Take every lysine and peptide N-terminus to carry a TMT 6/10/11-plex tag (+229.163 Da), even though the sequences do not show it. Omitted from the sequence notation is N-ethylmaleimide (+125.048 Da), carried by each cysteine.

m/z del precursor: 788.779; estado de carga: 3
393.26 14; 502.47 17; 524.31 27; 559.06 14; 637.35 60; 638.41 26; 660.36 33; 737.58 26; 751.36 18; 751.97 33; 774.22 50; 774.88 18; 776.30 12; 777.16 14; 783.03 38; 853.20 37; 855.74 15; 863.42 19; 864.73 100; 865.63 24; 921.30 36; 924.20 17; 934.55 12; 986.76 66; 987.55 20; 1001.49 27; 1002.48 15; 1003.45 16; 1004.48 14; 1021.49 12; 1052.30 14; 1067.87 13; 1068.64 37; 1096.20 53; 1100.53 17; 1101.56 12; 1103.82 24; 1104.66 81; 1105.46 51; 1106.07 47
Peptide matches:
1) YMLPEASILVTTRPSTISR (99%)
Calculated mass: 2363.3086 Da | Cleavages seen: 9 of 18 | Source protein: NLR family member X1 (Nlrx1, Q3TL44) | Position in protein: 279-297 | Taxon: Mus musculus | Measured neutral mass: 2363.315 Da
Peak assignments:
393.26	b1
524.31	b2
637.35	b3
638.41	b3 iso1
660.36	y6
751.36	y14^2+
774.88	b12^2+
783.03	prec-H2O^3+
853.20	b13^2+
863.42	b5
864.73	y16^2+
921.30	y17^2+
934.55	b6
986.76	y18^2+
1001.49	y9-NH3
1002.48	y9-NH3 iso1
1003.45	b7-H2O
1021.49	b7
1052.30	b17^2+

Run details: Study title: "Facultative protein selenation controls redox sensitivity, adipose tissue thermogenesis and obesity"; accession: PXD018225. The sample is from Mus musculus. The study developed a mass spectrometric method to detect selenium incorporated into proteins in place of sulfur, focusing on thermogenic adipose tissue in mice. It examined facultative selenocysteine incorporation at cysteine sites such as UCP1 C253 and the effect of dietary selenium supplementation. Digest: trypsin. Data were collected with CID fragmentation on LTQ Orbitrap Velos. Fragment m/z values are accurate only to about 0.5.